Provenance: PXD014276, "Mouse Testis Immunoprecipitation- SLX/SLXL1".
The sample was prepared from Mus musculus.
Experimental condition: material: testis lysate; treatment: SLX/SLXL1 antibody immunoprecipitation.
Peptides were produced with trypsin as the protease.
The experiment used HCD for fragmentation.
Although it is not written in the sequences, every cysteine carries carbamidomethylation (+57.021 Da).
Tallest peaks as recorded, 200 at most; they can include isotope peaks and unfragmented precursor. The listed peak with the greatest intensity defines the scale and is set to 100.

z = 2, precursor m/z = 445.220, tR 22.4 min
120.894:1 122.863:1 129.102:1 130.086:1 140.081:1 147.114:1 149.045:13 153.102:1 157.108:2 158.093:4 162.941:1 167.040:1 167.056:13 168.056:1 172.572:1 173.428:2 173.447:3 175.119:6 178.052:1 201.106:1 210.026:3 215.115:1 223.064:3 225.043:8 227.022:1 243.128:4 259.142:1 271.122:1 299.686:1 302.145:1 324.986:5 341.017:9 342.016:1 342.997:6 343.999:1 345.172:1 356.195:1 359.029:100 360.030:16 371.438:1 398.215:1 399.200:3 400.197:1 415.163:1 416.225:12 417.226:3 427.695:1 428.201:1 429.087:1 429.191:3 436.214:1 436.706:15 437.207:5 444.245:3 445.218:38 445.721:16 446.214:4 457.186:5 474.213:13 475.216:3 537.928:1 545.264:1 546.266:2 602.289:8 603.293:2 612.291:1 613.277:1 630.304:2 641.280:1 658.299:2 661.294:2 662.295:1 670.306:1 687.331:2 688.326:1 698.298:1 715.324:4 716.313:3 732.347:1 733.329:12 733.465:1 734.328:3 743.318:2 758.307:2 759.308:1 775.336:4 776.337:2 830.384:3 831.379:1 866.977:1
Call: RMGEPSGR [confident]
Calculated monoisotopic mass: 888.4236 Da
Order not fixed by the main ion series: P5-S6
Annotated peaks: 175.12 y1 | 416.23 y4 | 545.26 y5 | 602.29 y6 | 733.33 y7 | 345.17 b3 | 474.21 b4 | 658.30 b6 | 715.32 b7 | 157.11 y1-H2O | 158.09 y1-NH3 | 215.12 y2-NH3 | 302.15 y3-NH3 | 398.22 y4-H2O | 399.20 y4-NH3 | 271.12 b2-NH3 | 457.19 b4-NH3 | 698.30 b7-NH3 | 630.30 a6 | 436.21 precursor-H2O²⁺ | 436.71 precursor-NH3²⁺ | 445.22 precursor²⁺ | 415.16 int MGEP | 417.23 y4 isotope | 437.21 precursor-NH3²⁺ isotope | 445.72 precursor²⁺ isotope | 475.22 b4 isotope | 603.29 y6 isotope | 734.33 y7 isotope